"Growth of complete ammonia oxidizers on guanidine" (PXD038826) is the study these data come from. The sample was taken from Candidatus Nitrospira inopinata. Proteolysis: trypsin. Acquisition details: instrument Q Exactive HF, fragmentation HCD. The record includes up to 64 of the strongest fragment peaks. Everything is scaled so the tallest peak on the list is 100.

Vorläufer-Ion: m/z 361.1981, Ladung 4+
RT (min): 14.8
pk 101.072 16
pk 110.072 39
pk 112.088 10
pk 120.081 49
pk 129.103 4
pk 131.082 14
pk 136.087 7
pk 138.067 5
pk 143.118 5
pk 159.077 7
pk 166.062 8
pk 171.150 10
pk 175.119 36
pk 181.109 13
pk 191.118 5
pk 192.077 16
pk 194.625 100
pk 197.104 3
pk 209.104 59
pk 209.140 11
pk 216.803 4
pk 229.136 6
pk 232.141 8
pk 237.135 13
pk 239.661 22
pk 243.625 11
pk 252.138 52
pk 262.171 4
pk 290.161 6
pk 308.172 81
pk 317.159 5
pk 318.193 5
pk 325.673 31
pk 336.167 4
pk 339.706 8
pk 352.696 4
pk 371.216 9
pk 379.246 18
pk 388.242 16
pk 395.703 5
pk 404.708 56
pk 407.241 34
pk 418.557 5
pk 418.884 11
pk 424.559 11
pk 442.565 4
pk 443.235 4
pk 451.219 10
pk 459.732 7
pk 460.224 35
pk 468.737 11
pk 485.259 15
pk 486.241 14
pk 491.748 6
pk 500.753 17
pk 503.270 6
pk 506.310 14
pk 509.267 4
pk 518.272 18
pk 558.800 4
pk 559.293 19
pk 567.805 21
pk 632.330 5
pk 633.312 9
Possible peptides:
- VAHVVQSAFN[+0.9840]GRR - confident, 99%
Modifications: deamidation on N10; Calculated mass: 1440.7586 Da; Mass error: +3.3 ppm; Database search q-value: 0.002; Protein match: fructose-bisphosphate aldolase (fbaB, A0A0S4KUF4); Organism: Candidatus Nitrospira; Precursor neutral mass: 1440.763 Da
Explained peaks:
pk 101.072 16 = imm. Q
pk 110.072 39 = imm. H
pk 112.088 10 = imm. R-17
pk 120.081 49 = imm. F
pk 129.103 4 = ?
pk 131.082 14 = SA-28 internal
pk 136.087 7 = ?
pk 138.067 5 = ?
pk 143.118 5 = a2
pk 159.077 7 = SA internal
pk 166.062 8 = ?
pk 171.150 10 = ?
pk 175.119 36 = y1
pk 181.109 13 = AH-28 internal
pk 191.118 5 = ?
pk 192.077 16 = ?
pk 194.625 100 = y3^2+
pk 197.104 3 = ?
pk 209.104 59 = AH internal
pk 209.140 11 = HV-28 internal
pk 216.803 4 = ?
pk 229.136 6 = ?
pk 232.141 8 = ?
pk 237.135 13 = HV internal
pk 239.661 22 = ?
pk 243.625 11 = y4-17^2+
pk 252.138 52 = y4^2+
pk 262.171 4 = ?
pk 290.161 6 = b3-18
pk 308.172 81 = b3
pk 317.159 5 = y5-17^2+
pk 318.193 5 = ?
pk 325.673 31 = y5^2+
pk 336.167 4 = ?
pk 339.706 8 = ?
pk 352.696 4 = ?
pk 371.216 9 = y3-17
pk 379.246 18 = a4
pk 388.242 16 = y3
pk 395.703 5 = y7-18^2+
pk 404.708 56 = y7^2+
pk 407.241 34 = b4
pk 418.557 5 = ?
pk 418.884 11 = ?
pk 424.559 11 = y11^3+
pk 442.565 4 = ?
pk 443.235 4 = ?
pk 451.219 10 = ?
pk 459.732 7 = y8-18^2+
pk 460.224 35 = y8-17^2+
pk 468.737 11 = y8^2+
pk 485.259 15 = y4-18
pk 486.241 14 = y4-17
pk 491.748 6 = ?
pk 500.753 17 = ?
pk 503.270 6 = y4
pk 506.310 14 = b5
pk 509.267 4 = y9-18^2+
pk 518.272 18 = y9^2+
pk 558.800 4 = y10-18^2+
pk 559.293 19 = y10-17^2+
pk 567.805 21 = y10^2+
pk 632.330 5 = ?
pk 633.312 9 = y5-17